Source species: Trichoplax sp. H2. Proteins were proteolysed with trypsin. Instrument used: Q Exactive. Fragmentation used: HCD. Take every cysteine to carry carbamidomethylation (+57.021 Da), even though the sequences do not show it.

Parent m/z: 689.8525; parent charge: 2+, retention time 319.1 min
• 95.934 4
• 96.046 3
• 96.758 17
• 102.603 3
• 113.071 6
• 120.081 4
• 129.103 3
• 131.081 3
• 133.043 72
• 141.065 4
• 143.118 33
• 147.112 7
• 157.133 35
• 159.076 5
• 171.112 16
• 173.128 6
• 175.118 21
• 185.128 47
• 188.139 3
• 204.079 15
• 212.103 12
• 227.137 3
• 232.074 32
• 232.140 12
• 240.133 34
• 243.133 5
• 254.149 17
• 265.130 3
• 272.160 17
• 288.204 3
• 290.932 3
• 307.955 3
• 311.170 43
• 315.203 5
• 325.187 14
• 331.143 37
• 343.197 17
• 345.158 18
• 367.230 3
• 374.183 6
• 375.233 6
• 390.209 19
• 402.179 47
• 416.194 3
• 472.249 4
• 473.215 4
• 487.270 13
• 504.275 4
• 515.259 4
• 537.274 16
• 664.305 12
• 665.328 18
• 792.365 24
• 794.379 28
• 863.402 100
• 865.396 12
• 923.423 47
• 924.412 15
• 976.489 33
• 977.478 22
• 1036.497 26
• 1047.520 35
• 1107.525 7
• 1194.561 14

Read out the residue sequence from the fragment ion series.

In neutral form, the 2+ precursor at m/z 689.8525 has a mass of 1377.690 Da.

Starting from water plus a proton (19.018), the y series reads from the C-terminus:
y1 175.118: +156.100 = R
y2 232.140: +57.022 = G
y4 390.209: +158.069 = a gap (could be A + S, or G + T, in either order)
y5 537.274: +147.065 = F
y6 665.328: +128.054 = Q
y7 794.379: +129.051 = E
y8 923.423: +129.044 = E
y9 1036.497: +113.074 = L/I
y10 1107.525: +71.028 = A
y11 1194.561: +87.036 = S
How far from the last y ion to MH+? 184.14 = a gap (could be A + L/I, in either order)

Starting from a proton (1.007), the b series reads from the N-terminus:
b2 185.128: +184.121 = a gap (could be A + L/I, in either order)
b3 272.160: +87.032 = S
b4 343.197: +71.037 = A

Combined: {184.121}SALEEQF{158.069}GR. These steps give only the mass of each gap. L is written for L/I.

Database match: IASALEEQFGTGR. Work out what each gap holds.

Gap 184.121 -> IA (184.121)
Gap 158.069 -> GT (158.069)
Its calculated mass is 1377.689 Da, and the precursor gives 1377.690.

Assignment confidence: 99%
Fragment assignments: y8 923.423; b2 185.128; a2 157.133; y7 794.379; y9 1036.497; y1 175.118; y4 390.209; y6 665.328; b3 272.160; b3-H2O 254.149; b4 343.197; y5 537.274; b4-H2O 325.187; y11 1194.561; y2 232.140; y10 1107.525; a4 315.203; imm F 120.081
Probable second peptide in the scan: GLCAIAQCESLR, charge 2, m/z 689.33; its peaks: b2 171.112; y2 288.204; b3 331.143; y3 375.233; b4 402.179; y4 504.275; y5 664.305; y6 792.365; y7 863.402; y8 976.489; y9 1047.520